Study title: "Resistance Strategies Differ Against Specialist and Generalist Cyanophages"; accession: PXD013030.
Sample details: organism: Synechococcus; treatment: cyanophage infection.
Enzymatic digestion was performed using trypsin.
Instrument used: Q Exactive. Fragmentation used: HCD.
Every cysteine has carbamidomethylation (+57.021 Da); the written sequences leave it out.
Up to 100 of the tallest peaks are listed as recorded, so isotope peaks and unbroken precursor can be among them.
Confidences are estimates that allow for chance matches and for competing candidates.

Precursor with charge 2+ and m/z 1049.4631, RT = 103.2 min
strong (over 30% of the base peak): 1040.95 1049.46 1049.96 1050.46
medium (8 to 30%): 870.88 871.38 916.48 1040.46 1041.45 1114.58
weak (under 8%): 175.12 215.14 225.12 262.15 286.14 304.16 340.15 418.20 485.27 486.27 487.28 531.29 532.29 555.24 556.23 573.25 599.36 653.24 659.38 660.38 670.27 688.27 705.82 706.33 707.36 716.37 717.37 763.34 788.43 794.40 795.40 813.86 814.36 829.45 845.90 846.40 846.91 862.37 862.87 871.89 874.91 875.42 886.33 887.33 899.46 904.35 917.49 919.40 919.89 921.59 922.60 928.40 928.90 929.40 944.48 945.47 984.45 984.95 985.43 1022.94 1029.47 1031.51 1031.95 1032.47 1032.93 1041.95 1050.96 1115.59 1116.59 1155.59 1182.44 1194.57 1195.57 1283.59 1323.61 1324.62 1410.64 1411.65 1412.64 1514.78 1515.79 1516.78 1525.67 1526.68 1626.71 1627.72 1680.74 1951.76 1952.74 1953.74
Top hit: ELDNTDSEYDQEKLNER
Confidence: 99%
Next best: none
Formula: C85H132N24O38; Monoisotopic mass: 2096.9134 Da; Share of listed intensity explained: 84%; Cleavages seen: 16 of 16; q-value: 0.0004; Observed mass: 2096.912 Da
Interpreted peaks:
175.12: y1
215.14: a2
225.12: b2-H2O
304.16: y2
340.15: b3-H2O
418.20: y3
485.27: internal EKLN
531.29: y4
532.29: y4+i
555.24: b5-H2O
573.25: b5
659.38: y5
660.38: y5+i
670.27: b6-H2O
688.27: b6
705.82: y11^2
706.33: y11^2+i
763.34: y12^2
788.43: y6
813.86: y13^2
814.36: y13^2+i
862.37: y14-NH3^2
862.87: y14-NH3^2+i
870.88: y14^2
871.38: y14^2+i
871.89: y14^2+2i
886.33: b8-H2O
887.33: b8-NH3
899.46: y7-NH3
904.35: b8
916.48: y7
917.49: y7+i
919.40: y15-H2O^2
919.89: y15-NH3^2
928.40: y15^2
928.90: y15^2+i
929.40: y15^2+2i
984.95: y16^2
1031.51: y8
1040.46: parent-H2O^2
1040.95: parent-H2O^2+i
1041.45: parent-H2O^2+2i
1041.95: parent-H2O^2+3i
1049.46: parent^2
1049.96: parent^2+i
1050.46: parent^2+2i
1050.96: parent^2+3i
1182.44: b10
1194.57: y9
1195.57: y9+i
1323.61: y10
1324.62: y10+i
1410.64: y11
1411.65: y11+i
1525.67: y12
1526.68: y12+i
1626.71: y13
1627.72: y13+i